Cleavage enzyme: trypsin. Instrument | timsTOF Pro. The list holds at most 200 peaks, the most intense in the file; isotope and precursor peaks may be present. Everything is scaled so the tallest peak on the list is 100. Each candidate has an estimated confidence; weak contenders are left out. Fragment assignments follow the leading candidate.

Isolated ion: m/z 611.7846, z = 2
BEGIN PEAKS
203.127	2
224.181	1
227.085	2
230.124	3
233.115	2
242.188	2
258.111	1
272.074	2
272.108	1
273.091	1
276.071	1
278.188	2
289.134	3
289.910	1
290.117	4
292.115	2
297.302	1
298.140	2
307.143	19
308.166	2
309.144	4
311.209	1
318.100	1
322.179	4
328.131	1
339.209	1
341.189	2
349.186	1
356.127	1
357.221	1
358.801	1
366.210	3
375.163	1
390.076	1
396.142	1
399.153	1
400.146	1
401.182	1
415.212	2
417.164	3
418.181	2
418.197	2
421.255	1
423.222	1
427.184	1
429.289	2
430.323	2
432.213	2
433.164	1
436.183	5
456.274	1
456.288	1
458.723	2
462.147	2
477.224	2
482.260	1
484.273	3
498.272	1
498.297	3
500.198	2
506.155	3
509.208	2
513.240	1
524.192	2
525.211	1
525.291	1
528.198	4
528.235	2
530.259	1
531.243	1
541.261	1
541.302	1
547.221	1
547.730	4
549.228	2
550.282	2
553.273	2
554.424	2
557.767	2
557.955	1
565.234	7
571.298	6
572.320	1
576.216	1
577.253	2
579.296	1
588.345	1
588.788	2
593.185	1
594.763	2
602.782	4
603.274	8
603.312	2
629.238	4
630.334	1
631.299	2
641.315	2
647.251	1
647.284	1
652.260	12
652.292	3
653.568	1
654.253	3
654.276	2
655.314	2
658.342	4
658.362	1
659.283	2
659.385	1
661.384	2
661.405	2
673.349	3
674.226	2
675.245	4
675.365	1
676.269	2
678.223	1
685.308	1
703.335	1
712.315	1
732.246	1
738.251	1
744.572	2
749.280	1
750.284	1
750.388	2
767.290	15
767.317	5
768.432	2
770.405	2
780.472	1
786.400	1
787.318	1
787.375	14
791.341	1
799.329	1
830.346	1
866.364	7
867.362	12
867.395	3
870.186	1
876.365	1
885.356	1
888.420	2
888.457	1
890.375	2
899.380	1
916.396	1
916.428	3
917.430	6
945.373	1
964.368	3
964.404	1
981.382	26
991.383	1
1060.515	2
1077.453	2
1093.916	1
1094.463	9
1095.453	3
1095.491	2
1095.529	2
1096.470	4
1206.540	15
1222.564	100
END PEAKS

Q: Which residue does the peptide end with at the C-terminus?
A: Lysine, symbol K.

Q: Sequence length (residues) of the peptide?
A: It contains 10 residues.

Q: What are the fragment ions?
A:
m/z 307.143: y2+ +C[Carbamidomethyl]K
m/z 436.183: y3+ +E
m/z 565.234: y4+ +E
m/z 652.260: y5+ +S
m/z 767.290: y6+ +D
m/z 866.364: y7+ +V
m/z 981.382: y8+ +D
m/z 1094.463: y9+ +L
m/z 547.730: y9++
m/z 242.188: b2+ +KL
m/z 456.288: b4+ +DV
m/z 571.298: b5+ +D
m/z 658.342: b6+ +S
m/z 787.375: b7+ +E
m/z 916.428: b8+ +E
m/z 458.723: b8++
m/z 289.134: y2-H2O+
m/z 290.117: y2-NH3+
m/z 418.181: y3-H2O+
m/z 547.221: y4-H2O+
m/z 749.280: y6-H2O+
m/z 964.368: y8-NH3+
m/z 1077.453: y9-NH3+
m/z 339.209: b3-H2O+
m/z 641.315: b6-NH3+
m/z 602.782: parent-H2O++
m/z 603.274: parent-NH3++
m/z 1222.564: parent+
m/z 417.164: internal DVDS
m/z 506.155: internal SEEC[Carbamidomethyl]

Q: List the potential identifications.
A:
  KLDVDSEEC[Carbamidomethyl]K [99%]

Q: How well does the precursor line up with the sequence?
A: Against the calculated m/z of 611.7846, the error is -0.1 ppm.

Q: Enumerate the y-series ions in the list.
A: y2, y3, y4, y5, y6, y7, y8 and y9.